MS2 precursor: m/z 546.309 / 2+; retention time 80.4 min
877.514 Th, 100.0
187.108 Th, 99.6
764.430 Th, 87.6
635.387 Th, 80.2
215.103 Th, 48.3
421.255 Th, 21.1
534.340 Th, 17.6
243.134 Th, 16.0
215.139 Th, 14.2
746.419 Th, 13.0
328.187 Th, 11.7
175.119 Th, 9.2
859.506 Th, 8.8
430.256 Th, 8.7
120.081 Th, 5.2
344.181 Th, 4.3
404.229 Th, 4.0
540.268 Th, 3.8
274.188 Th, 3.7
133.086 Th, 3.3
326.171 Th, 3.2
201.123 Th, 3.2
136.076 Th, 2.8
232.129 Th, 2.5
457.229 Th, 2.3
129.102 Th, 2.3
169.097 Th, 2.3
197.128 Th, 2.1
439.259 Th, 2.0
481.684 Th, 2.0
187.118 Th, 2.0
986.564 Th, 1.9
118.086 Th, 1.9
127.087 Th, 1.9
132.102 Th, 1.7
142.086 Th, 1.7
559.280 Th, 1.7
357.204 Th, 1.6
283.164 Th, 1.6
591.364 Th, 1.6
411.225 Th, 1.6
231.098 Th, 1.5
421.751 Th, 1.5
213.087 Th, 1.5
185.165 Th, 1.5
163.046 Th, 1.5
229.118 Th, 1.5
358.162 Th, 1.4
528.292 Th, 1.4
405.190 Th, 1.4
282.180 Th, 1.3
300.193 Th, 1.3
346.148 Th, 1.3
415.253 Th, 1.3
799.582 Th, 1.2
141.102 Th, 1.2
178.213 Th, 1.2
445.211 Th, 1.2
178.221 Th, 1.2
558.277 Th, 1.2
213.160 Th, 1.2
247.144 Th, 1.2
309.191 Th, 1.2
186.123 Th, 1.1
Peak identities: y1 +R = 175.119; y2 +V = 274.188; y3 +F = 421.255; y4 +I = 534.340; y5 +T = 635.387; y6 +E = 764.430; y7 +L = 877.514; y7²⁺ = 439.259; b2 +DV = 215.103; b3 +L = 328.187; b4 +E = 457.229; b5 +T = 558.277; y3-NH3 = 404.229; y5-H2O²⁺ = 309.191; y6-H2O = 746.419; y7-H2O = 859.506; y7-H2O²⁺ = 430.256; b5-H2O = 540.268; a2 = 187.108; a3 = 300.193; internal VL-CO = 185.165; internal TI-H2O = 197.128; internal ET-H2O = 213.087; internal VL = 213.160; internal TI = 215.139; internal ET = 231.098; internal LE = 243.134; internal FV = 247.144; internal LET-H2O = 326.171; internal LET = 344.181; imm F = 120.081
Best hit: DVLETIFVR
Probability: 0.99
Also possible: none
PTMs: none
Matched intensity: 91%
Backbone bonds with an ion: 7 of 8
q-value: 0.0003
Protein's organism: Homo sapiens
Measured neutral mass: 1090.603 Da

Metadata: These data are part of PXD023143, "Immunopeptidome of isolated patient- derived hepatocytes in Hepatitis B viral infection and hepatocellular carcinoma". Biological source: Homo sapiens. Sample details: extract: HLA-I bound peptides (immunoprecipitation). The workflow contained no protease digestion step. Setup: Orbitrap Fusion Lumos, HCD.